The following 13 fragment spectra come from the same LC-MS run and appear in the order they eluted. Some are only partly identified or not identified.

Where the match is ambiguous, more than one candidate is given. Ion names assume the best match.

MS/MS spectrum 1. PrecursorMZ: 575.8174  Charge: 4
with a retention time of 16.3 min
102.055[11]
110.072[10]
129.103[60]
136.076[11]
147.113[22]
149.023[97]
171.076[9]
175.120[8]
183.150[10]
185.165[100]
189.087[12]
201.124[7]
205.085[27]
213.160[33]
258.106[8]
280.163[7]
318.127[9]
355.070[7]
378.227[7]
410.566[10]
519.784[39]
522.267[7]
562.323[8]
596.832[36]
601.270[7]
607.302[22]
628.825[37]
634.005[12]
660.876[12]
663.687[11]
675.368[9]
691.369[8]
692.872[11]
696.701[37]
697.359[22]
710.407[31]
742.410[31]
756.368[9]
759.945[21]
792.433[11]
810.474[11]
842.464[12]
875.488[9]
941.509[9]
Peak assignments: 175.120: y1 +R, 628.825: y11^2, 692.872: y12^2 +K, 742.410: y13^2 +V, 842.464: y15^2 +TV, 634.005: y17^3 +SE, 696.701: y19^3 +TS, 213.160: b2 +IV, 596.832: y11-CH4SO^2, 660.876: y12-CH4SO^2, 710.407: y13-CH4SO^2, 810.474: y15-CH4SO^2, 941.509: y17-H2O^2, 562.323: b11-H2O^2, 185.165: a2, 318.127: internal-SET, 102.055: E immonium
Putative IDs:
1. IVTSSETVVKPM[+15.9949]TRPQAVNAR (90%)
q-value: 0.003
Order not shown by the fragments: I1-V2, T3-S4, S5-E6, T7-V8, P11-A20

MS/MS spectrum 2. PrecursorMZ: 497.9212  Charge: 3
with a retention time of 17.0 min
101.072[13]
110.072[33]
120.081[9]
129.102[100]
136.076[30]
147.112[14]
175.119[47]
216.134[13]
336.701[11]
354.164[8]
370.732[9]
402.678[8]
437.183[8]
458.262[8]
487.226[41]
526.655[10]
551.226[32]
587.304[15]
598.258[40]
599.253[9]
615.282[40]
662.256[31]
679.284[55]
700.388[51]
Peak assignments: 175.119: y1 +R, 437.183: y3 +M[+15.9949]D, 551.226: y4 +N, 679.284: y5 +Q, 458.262: b4, 587.304: b5 +E, 700.388: b6 +L, 487.226: y4-CH4SO, 615.282: y5-CH4SO, 662.256: y5-NH3, 101.072: Q immonium
Putative IDs:
1. LSKEELIQNM[+15.9949]DR (99%)
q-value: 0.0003
Order not shown by the fragments: L1-E4, M10-D11

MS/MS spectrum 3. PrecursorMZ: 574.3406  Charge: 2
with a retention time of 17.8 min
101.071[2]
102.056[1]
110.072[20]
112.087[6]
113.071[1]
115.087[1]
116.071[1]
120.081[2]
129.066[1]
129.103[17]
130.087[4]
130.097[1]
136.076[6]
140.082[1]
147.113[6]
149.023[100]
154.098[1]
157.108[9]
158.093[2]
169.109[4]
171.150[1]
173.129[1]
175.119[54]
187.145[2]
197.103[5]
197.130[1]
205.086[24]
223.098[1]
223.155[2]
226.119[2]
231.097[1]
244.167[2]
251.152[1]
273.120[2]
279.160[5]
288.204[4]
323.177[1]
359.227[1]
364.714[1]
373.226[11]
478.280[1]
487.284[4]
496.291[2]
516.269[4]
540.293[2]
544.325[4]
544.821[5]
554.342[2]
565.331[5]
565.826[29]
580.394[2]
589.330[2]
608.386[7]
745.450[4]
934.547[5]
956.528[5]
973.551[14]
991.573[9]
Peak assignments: 175.119: y1 +R, 540.293: y4 +HID, 934.547: y8, 991.573: y9 +G, 496.291: y9^2, 608.386: b6, 745.450: b7 +H, 373.226: b7^2, 973.551: b9 +ID, 487.284: b9^2, 157.108: y1-H2O, 158.093: y1-NH3, 273.120: y2-NH3, 197.103: b2-NH3, 478.280: b5-NH3, 364.714: b7-NH3^2, 956.528: b9-NH3, 580.394: a6, 565.331: precursor-H2O^2, 565.826: precursor-NH3^2, 223.155: internal-LH-CO, 226.119: internal-GPA, 251.152: internal-LH, 110.072: H immonium, 112.087: R-NH3 immonium
Putative IDs:
1. RGPALLHIDR (98%)
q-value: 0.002
Order not shown by the fragments: P3-L6, I8-D9

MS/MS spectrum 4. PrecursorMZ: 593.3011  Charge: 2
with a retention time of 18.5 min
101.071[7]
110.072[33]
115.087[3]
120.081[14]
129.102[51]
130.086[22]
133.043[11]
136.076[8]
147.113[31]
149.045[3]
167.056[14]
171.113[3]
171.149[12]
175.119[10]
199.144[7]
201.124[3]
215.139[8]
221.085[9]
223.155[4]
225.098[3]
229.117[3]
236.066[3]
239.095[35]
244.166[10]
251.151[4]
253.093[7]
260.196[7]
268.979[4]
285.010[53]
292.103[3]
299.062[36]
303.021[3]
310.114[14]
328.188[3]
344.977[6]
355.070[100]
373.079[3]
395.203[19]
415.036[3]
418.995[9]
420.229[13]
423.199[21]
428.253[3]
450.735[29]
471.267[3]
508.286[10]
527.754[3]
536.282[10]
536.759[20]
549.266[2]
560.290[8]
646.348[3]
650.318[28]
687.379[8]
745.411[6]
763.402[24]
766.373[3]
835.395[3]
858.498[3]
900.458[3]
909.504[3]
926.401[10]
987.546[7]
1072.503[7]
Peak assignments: 147.113: y1 +K, 260.196: y2 +L, 420.229: y3 +C[+57.0215], 549.266: y4 +E, 650.318: y5 +T, 763.402: y6 +I, 900.458: y7 +H, 450.735: y7^2, 1072.503: y9 +GD, 536.759: y9^2, 171.113: b2 +IG, 423.199: b4 +DH, 536.282: b5 +I, 766.373: b7 +TE, 926.401: b8 +C[+57.0215], 129.102: y1-H2O, 130.086: y1-NH3, 527.754: y9-H2O^2, 395.203: a4, 508.286: a5, 310.114: internal-GDH, 110.072: H immonium, 133.043: C(cam) immonium
Putative IDs:
1. IGDHITEC[+57.0215]LK (99%)
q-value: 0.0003
Order not shown by the fragments: none
Probable co-eluting peptide: VVEIVDEKVR, 2+, precursor 593.35. Ions: 175.119: y1, 199.144: b2, 328.188: b3, 646.348: y5, 858.498: y7, 987.546: y8

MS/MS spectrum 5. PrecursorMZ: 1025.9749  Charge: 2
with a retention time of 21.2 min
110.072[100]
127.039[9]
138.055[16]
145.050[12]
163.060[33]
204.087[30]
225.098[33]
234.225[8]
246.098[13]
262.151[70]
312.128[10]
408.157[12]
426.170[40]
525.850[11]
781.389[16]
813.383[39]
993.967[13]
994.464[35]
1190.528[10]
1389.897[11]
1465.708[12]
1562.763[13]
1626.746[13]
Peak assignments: 262.151: y2 +SR, 813.383: y14^2, 225.098: b2 +HS, 312.128: b3 +S, 426.170: b4 +N, 781.389: y14-CH4SO^2, 408.157: b4-H2O, 993.967: precursor-CH4SO^2, 110.072: H immonium
Putative IDs:
1. HSSNPPLESHVGWVM[+15.9949]DSR (60%)

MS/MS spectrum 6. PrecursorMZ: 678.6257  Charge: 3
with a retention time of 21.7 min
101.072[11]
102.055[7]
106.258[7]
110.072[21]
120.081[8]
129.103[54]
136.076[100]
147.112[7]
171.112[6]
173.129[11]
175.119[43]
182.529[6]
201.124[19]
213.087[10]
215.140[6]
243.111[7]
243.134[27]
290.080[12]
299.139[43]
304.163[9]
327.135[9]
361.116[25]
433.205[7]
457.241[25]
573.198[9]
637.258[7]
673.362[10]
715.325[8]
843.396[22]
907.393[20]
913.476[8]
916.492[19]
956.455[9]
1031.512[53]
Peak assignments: 175.119: y1 +R, 304.163: y2 +E, 433.205: y3 +E, 907.393: y7, 290.080: b2 +C[+57.0215]E, 361.116: b3 +A, 573.198: b5 +PD, 843.396: y7-CH4SO, 101.072: Q immonium, 102.055: E immonium
Putative IDs:
1. C[+57.0215]EAPDANQQLQQAM[+15.9949]EER (90%)
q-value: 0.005
Order not shown by the fragments: C1-E2, P4-D5, A6-L10, Q11-M14

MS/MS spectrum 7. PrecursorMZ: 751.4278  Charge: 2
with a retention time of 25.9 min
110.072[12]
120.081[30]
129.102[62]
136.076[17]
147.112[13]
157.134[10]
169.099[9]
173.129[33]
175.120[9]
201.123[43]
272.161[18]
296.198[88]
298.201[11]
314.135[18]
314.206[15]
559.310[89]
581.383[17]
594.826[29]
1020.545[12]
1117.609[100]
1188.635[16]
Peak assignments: 147.112: y1 +K, 1020.545: y9, 1117.609: y10 +P, 559.310: y10^2, 1188.635: y11 +A, 594.826: y11^2, 201.123: b2 +IS, 314.206: b3 +L, 129.102: y1-H2O, 296.198: b3-H2O, 173.129: a2, 272.161: internal-SLA, 314.135: internal-PTD
Putative IDs:
1. ISLAPTDVKELSTK (90%)
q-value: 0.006
Order not shown by the fragments: I1-S2, T6-T13

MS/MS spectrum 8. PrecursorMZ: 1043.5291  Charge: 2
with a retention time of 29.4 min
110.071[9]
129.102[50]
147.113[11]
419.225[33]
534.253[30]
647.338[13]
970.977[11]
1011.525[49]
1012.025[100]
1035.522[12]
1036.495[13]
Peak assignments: 147.113: y1 +K, 419.225: y4 +SAN, 534.253: y5 +D, 647.338: y6 +I, 129.102: y1-H2O, 970.977: y17-NH3^2, 1011.525: precursor-CH4SO^2, 110.071: H immonium, 1012.025: precursor-CH4SO^2 isotope
Putative IDs:
1. KLEM[+15.9949]DLKDLEAHIDSANK (60%)

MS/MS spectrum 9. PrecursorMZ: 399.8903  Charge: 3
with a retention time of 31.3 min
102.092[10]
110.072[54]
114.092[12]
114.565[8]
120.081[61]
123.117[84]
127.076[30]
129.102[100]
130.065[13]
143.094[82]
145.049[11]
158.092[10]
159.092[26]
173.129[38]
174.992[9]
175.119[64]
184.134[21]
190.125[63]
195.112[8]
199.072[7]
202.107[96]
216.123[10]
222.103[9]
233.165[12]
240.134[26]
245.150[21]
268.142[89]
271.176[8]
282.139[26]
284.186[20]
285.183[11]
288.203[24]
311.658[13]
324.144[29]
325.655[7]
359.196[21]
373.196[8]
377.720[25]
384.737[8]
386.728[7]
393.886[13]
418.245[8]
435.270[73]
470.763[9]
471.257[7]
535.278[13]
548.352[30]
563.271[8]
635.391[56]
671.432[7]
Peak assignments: 175.119: y1 +R, 288.203: y2 +L, 435.270: y3 +F, 548.352: y4 +L, 635.391: y5 +S, 386.728: y6^2 +H, 240.134: b2 +[-17.0265]-QK, 563.271: b4 +WH, 282.139: b4^2, 325.655: b5^2 +S, 158.092: y1-NH3, 271.176: y2-NH3, 418.245: y3-NH3, 377.720: y6-H2O^2, 470.763: y7-H2O^2, 471.257: y7-NH3^2, 373.196: b6-H2O^2, 535.278: a4, 393.886: precursor-H2O^3, 110.072: H immonium, 120.081: F immonium, 159.092: W immonium
Putative IDs:
1. [-17.0265]-QKWHSLFLR (99%)
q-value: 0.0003
Order not shown by the fragments: Q1-K2

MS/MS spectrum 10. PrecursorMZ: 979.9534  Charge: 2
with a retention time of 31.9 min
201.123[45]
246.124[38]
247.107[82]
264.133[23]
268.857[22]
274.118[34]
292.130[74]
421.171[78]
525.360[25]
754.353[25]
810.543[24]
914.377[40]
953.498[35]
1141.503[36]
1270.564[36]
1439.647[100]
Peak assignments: 754.353: y6, 914.377: y7 +C[+57.0215], 1141.503: y9 +NL, 1439.647: y12 +GLQ, 292.130: b2 +QY, 421.171: b3 +E, 274.118: b2-H2O, 264.133: a2
Putative IDs:
1. QYEVGLQNLC[+57.0215]NSYQSR (90%)
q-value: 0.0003
Order not shown by the fragments: Q1-Y2, G5-Q7, N8-L9, N11-R16

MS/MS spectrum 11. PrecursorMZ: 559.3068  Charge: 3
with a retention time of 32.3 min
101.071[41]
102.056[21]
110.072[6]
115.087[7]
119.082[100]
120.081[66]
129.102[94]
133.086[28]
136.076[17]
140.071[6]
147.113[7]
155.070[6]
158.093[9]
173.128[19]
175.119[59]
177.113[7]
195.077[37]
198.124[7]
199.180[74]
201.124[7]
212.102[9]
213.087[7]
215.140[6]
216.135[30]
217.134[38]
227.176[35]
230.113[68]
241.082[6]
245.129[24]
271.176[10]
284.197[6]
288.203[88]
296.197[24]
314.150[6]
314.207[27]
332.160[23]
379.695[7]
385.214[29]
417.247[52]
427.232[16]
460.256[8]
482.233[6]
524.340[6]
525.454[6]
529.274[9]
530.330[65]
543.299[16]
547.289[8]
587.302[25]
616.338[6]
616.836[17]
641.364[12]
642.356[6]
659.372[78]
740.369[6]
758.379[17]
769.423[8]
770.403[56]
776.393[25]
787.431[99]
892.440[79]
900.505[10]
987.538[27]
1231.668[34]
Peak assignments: 175.119: y1 +R, 288.203: y2 +L, 417.247: y3 +E, 530.330: y4 +L, 659.372: y5 +E, 787.431: y6 +Q, 987.538: y8 +SI, 1231.668: y10 +PF, 616.338: y10^2, 230.113: b2 +TQ, 776.393: b7, 158.093: y1-NH3, 271.176: y2-NH3, 641.364: y5-H2O, 769.423: y6-H2O, 770.403: y6-NH3, 385.214: y6-H2O^2, 212.102: b2-H2O, 213.087: b2-NH3, 427.232: b4-H2O, 758.379: b7-H2O, 379.695: b7-H2O^2, 173.128: internal-SI-CO, 198.124: internal-SK-H2O, 201.124: internal-SI, 216.135: internal-SK, 217.134: internal-PF-CO, 245.129: internal-PF, 314.150: internal-PFS-H2O, 332.160: internal-PFS, 460.256: internal-SKPF, 101.071: Q immonium, 102.056: E immonium, 120.081: F immonium
Putative IDs:
1. TQSKPFSIQELELR (99%)
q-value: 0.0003
Order not shown by the fragments: T1-Q2, S3-K4, P5-F6

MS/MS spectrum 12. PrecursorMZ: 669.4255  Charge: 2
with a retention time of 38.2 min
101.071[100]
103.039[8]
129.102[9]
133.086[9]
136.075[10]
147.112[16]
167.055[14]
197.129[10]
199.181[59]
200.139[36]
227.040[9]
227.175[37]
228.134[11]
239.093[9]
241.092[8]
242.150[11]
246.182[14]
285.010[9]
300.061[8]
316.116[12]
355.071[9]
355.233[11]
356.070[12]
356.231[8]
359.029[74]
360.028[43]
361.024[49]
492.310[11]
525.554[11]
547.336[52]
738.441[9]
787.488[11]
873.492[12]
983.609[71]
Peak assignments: 147.112: y1 +K, 246.182: y2 +V, 787.488: y7, 983.609: y9 +PV, 492.310: y9^2, 227.175: b2 +LL, 355.233: b3 +Q, 129.102: y1-H2O, 547.336: y10-H2O^2, 199.181: a2, 101.071: Q immonium
Putative IDs:
1. LLQPVVDTILVK (90%)
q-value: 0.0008
Order not shown by the fragments: P4-V5, V6-L10

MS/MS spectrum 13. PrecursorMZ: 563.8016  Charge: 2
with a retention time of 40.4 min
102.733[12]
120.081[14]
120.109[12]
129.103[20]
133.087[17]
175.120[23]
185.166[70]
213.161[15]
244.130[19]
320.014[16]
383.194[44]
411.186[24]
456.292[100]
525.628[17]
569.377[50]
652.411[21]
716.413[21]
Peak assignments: 175.120: y1 +R, 456.292: y4 +PAL, 569.377: y5 +L, 716.413: y6 +M[+15.9949], 411.186: b4, 652.411: y6-CH4SO, 383.194: a4
Putative IDs:
1. [-17.0265]-QADIM[+15.9949]LPALR (90%)
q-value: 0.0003
Order not shown by the fragments: Q1-I4, P7-L9

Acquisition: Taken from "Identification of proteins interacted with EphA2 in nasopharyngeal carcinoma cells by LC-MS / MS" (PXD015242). Biological source: Homo sapiens. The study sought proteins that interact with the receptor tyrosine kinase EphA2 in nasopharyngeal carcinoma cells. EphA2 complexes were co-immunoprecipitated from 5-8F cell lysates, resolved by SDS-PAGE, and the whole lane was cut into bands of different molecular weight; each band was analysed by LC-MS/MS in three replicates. Proteins were digested with trypsin. The spectra come from Q Exactive, and fragmentation was by HCD.